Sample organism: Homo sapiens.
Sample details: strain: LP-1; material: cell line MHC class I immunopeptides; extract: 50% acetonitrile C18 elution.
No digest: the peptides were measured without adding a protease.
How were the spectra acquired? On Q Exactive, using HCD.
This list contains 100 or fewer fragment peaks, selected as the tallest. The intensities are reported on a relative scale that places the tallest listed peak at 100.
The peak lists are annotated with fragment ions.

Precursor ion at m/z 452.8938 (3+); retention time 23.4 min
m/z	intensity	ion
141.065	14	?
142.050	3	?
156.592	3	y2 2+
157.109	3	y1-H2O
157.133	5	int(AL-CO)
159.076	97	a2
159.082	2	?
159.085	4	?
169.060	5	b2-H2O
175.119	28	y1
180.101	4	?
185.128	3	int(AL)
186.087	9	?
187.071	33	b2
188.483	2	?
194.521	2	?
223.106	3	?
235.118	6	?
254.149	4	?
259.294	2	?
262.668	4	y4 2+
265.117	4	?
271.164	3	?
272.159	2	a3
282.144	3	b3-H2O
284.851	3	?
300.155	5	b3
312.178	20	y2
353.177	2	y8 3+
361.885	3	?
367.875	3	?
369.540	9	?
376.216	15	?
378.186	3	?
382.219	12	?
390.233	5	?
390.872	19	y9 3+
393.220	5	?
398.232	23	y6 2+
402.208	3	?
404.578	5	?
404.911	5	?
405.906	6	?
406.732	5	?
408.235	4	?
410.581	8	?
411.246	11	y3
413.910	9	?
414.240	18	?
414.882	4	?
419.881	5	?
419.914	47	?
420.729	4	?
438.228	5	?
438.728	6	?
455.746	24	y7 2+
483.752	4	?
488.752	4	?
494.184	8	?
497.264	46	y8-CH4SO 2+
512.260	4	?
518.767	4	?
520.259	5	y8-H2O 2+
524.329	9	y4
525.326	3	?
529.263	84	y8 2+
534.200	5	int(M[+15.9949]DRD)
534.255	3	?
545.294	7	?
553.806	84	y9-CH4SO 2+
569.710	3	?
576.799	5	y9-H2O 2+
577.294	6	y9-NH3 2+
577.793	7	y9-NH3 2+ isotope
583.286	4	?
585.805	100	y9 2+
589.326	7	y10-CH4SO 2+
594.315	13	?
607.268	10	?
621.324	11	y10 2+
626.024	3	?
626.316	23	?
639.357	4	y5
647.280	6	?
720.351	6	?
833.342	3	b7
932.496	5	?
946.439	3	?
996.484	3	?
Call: DALM[+15.9949]DRDLVHR (confidence 99%)
Formula: C55H93N19O19S; Precursor mass error: -1.5 ppm; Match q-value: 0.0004; Taxon: Homo sapiens; Order not fixed by the main ion series: none